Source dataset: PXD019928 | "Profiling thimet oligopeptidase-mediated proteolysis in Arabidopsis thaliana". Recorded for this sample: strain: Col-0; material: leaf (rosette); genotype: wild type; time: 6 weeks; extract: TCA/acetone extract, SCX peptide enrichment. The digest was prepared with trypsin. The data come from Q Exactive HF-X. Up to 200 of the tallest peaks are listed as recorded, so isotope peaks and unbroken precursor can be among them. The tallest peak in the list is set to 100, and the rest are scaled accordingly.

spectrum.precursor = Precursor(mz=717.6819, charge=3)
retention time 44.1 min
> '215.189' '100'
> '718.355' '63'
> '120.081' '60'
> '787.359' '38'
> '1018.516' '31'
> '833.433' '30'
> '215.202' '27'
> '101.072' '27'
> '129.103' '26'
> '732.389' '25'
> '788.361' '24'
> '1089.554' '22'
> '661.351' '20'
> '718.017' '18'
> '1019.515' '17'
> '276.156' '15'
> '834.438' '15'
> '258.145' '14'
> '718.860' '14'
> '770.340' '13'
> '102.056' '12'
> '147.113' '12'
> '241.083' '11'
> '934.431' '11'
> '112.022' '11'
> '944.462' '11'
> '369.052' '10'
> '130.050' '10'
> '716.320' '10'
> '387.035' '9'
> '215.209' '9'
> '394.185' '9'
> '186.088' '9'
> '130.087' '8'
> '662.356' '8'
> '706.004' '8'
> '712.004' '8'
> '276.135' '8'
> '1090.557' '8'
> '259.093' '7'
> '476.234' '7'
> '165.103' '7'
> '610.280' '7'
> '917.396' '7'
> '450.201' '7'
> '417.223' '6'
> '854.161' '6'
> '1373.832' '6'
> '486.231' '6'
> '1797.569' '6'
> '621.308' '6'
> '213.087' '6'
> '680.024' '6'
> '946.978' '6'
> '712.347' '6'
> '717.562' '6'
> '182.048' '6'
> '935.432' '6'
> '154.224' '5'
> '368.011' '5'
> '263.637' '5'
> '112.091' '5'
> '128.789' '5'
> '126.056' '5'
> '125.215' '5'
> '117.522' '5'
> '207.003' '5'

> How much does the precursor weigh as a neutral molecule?
Evaluating 3 × (m/z − 1.00728) gives 2150.024 Da.

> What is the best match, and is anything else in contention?
(ac)-SETNKNAFQAGQTAGKAEEK 99%

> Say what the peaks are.
* 101.07 = Imm-Q
* 102.06 = a1
* 120.08 = Imm-F
* 129.10 = y1-H2O
* 130.05 = b1
* 130.09 = y1-NH3
* 147.11 = y1
* 186.09 = int NA
* 241.08 = b2-H2O
* 258.15 = y2-H2O
* 259.09 = b2
* 276.14 = int FQ
* 276.16 = y2
* 394.19 = b7^2
* 417.22 = y8^2
* 476.23 = y4
* 661.35 = y6
* 662.36 = y6 iso1
* 712.00 = precursor-NH3^3
* 732.39 = y7
* 787.36 = b7
* 788.36 = b7 iso1
* 833.43 = y8
* 834.44 = y8 iso1
* 917.40 = b8-NH3
* 934.43 = b8
* 935.43 = b8 iso1
* 944.46 = y9-NH3
* 946.98 = y18^2
* 1018.52 = y10
* 1019.52 = y10 iso1
* 1089.55 = y11
* 1090.56 = y11 iso1

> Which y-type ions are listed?
y1, y2, y4, y6, y7, y8, y10, y11 and y18.

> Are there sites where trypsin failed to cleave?
Count: 2. Location: after K5 and K16.

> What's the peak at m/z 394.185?
Peak m/z 394.185 -> b7^2: the first 7 residues (SETNKNA), charge 2+.

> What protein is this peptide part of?
Stress-induced protein KIN1 (KIN1, P18612), residues 2 to 21.